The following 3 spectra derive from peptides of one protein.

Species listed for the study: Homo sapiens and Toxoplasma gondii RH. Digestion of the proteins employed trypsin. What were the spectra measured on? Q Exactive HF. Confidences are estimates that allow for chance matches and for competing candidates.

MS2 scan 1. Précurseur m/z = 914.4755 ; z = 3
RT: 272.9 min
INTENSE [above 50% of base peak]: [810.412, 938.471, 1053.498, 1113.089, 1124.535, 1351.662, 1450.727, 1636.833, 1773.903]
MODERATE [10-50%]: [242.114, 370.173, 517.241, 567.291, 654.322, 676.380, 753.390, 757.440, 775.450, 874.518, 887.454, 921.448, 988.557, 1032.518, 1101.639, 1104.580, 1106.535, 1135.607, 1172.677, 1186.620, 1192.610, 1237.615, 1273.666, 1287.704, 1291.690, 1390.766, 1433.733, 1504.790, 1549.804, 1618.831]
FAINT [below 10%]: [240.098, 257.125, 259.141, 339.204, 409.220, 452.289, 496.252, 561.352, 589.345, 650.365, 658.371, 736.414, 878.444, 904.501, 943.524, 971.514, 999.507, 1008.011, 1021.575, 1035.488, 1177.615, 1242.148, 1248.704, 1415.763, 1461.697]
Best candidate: (+42.01)-AQQFPIQLHSVVNLADQGVSASSFR [firm, 99%]
Matched peaks: {"y3": 409.22, "y4": 496.25, "y5": 567.29, "y6": 654.32, "y7": 753.39, "y8": 810.41, "y9": 938.47, "y10": 1053.50, "y11": 1124.54, "y12": 1237.62, "y13": 1351.66, "y14": 1450.73, "y15": 1549.80, "y16": 1636.83, "y17": 1773.90, "y17(2+)": 887.45, "y21(2+)": 1113.09, "y22(2+)": 1186.62, "b2": 242.11, "b3": 370.17, "b4": 517.24, "b10": 1192.61, "b11": 1291.69, "b13": 1504.79, "y9-NH3": 921.45, "y10-H2O": 1035.49, "y16-H2O": 1618.83, "y17-H2O(2+)": 878.44, "y19-NH3(2+)": 999.51, "y21-NH3(2+)": 1104.58, "y22-H2O(2+)": 1177.62, "y23-NH3(2+)": 1242.15, "b11-H2O": 1273.67, "internal QQ": 257.13, "internal PIQ": 339.20, "internal PIQL": 452.29, "internal PIQLH": 589.35, "internal PIQLHS": 676.38}

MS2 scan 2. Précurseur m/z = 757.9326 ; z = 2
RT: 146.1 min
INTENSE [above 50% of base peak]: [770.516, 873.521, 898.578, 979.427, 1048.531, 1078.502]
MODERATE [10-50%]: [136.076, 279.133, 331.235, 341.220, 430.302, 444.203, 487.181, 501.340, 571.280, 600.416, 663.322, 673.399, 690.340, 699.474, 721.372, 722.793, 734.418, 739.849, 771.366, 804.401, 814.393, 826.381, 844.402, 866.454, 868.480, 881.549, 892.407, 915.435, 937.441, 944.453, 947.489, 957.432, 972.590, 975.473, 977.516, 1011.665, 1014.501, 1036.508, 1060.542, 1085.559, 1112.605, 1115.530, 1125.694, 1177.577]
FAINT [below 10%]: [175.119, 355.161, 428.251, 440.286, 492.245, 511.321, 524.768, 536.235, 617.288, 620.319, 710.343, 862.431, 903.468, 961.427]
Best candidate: SSSQNLQAVVAVAIK [firm, 99%]
Matched peaks: {"y3": 331.24, "y4": 430.30, "y5": 501.34, "y6": 600.42, "y7": 699.47, "y8": 770.52, "y9": 898.58, "y10": 1011.67, "y11": 1125.69, "b6": 617.29, "b9": 915.44, "b10": 1014.50, "b11": 1085.56, "y9-NH3": 881.55, "b5-NH3": 487.18, "internal AVVA": 341.22}

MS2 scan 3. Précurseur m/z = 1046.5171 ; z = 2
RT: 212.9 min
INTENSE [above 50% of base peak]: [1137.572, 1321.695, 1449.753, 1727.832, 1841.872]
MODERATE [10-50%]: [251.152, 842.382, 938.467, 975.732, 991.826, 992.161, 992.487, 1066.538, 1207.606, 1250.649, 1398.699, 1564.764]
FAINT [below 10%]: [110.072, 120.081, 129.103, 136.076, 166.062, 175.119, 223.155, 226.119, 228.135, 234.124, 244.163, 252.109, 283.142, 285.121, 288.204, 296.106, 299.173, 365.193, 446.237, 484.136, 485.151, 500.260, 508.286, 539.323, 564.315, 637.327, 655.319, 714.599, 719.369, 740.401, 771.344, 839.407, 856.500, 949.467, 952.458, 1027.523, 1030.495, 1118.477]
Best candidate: LHNYDGAAIAQVAMEYGLR [firm, 99%]
Matched peaks: {"y1": 175.12, "y2": 288.20, "y4": 508.29, "y5": 637.33, "y7": 839.41, "y8": 938.47, "y9": 1066.54, "y10": 1137.57, "y11": 1250.65, "y12": 1321.70, "y14": 1449.75, "y15": 1564.76, "y16": 1727.83, "y17": 1841.87, "b2": 251.15, "b3": 365.19, "b7": 771.34, "b8": 842.38, "a2": 223.16, "internal QV": 228.14, "internal HN": 252.11, "internal AQV": 299.17, "immonium H": 110.07, "immonium Y": 136.08}

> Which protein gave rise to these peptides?
Clathrin heavy chain (BN1205_084360, B9PTE8, Toxoplasma gondii).